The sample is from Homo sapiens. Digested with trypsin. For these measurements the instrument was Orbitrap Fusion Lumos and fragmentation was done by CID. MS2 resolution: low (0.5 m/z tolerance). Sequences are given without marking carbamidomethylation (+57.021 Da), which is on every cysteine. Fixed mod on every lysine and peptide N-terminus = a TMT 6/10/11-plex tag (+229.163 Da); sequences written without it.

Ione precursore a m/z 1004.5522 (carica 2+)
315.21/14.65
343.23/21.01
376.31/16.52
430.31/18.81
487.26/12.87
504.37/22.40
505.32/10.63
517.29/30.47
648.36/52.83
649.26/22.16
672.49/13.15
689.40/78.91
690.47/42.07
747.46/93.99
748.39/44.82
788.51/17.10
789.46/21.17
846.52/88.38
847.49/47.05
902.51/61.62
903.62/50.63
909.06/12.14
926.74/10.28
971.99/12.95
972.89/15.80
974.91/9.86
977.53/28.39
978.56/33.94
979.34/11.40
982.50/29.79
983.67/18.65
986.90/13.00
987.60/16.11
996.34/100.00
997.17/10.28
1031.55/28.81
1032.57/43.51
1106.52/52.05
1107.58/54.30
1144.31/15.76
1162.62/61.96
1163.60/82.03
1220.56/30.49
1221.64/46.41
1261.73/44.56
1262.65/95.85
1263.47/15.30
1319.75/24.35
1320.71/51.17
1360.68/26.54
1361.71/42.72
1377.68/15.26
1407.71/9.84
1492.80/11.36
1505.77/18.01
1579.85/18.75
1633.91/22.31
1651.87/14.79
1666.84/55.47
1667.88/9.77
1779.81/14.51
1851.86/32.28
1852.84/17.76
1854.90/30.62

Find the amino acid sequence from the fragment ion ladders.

For precursor m/z 1004.5522 and charge 2+: neutral mass 2007.090 Da.

We read the y series from the C-terminus, starting from water plus a proton (19.018):
y1 376.31: +357.29 = K(+229.16)
y2 504.37: +128.06 = Q
y4 689.40: +185.03 = a gap consistent with A + N, or G + Q
y5 788.51: +99.11 = V
y6 902.51: +114.00 = N
y7 1031.55: +129.04 = E
y8 1162.62: +131.07 = M
y9 1261.73: +99.11 = V
y10 1360.68: +98.95 = V
Subtracting the last y ion from MH+: 647.42 = a gap, not read here

b ladder from the N-terminus, baseline proton = 1.007:
b1 343.23: +342.22 = L/I with the terminal +229.16
b2 430.31: +87.08 = S
b3 517.29: +86.98 = S
b4 648.36: +131.07 = M
b5 747.46: +99.10 = V
b6 846.52: +99.06 = V
b7 977.53: +131.01 = M
b8 1106.52: +128.99 = E
b9 1220.56: +114.04 = N
b10 1319.75: +99.19 = V

From these steps alone: LSSMVVMENV[185.03]QK. Read L as L or I.

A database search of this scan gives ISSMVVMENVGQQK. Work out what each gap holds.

185.03 Da is GQ, whose residues add up to 185.080.
Peptide mass: 2007.090 Da (calculated).

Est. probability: 0.99
Peak labels:
a1	315.21
b1	343.23
y1	376.31
b2	430.31
y2-NH3	487.26
y2	504.37
b3	517.29
b4	648.36
b4 isotope	649.26
y4	689.40
y4 isotope	690.47
b5	747.46
b5 isotope	748.39
y5	788.51
b6	846.52
b6 isotope	847.49
y6	902.51
b7	977.53
y7	1031.55
b8	1106.52
y8	1162.62
b9	1220.56
y9	1261.73
b10	1319.75
y10	1360.68